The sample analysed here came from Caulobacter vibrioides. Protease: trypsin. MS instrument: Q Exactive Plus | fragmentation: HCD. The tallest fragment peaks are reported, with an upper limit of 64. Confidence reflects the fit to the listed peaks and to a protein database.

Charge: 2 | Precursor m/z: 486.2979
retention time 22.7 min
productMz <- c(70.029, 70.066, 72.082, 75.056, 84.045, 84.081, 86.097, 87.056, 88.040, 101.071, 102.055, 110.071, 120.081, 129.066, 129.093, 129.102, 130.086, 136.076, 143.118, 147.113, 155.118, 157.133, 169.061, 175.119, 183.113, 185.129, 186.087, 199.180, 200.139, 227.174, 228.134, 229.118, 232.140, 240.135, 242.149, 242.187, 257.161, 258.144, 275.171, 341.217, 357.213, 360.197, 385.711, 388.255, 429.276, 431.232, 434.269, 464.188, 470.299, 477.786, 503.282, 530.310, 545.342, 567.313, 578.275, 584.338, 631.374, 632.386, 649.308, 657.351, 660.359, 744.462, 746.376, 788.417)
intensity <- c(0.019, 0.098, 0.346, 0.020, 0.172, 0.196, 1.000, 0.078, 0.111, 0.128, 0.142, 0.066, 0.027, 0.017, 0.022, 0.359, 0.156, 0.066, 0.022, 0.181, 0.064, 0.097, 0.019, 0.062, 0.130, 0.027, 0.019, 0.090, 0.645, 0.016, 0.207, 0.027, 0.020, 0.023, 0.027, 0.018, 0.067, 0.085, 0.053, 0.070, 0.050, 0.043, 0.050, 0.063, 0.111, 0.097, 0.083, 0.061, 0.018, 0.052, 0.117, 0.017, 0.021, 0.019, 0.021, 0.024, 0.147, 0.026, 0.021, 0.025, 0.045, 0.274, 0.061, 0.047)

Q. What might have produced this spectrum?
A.
  NLLKDIQK (99%)

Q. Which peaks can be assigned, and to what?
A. 147.113 y1 | 275.171 y2 | 388.255 y3 | 503.282 y4 | 631.374 y5 | 744.462 y6 | 429.276 y7(2+) | 228.134 b2 | 341.217 b3 | 584.338 b5 | 129.102 y1-H2O | 130.086 y1-NH3 | 257.161 y2-H2O | 258.144 y2-NH3 | 567.313 b5-NH3 | 87.056 a1 | 200.139 a2 | 477.786 p-NH3(2+) | 199.180 int LL-CO | 227.174 int LL | 229.118 int DI | 242.149 int IQ | 242.187 int LK | 357.213 int LKD | 470.299 int LLKD | 84.045 immonium Q-NH3 | 84.081 immonium K-NH3 | 86.097 immonium L/I | 88.040 immonium D | 101.071 immonium Q

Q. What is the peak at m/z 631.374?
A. The peak at m/z 631.374 is assigned to y5, which represents the last 5 residues (KDIQK), charge 1+.

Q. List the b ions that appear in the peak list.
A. b2, b3 and b5.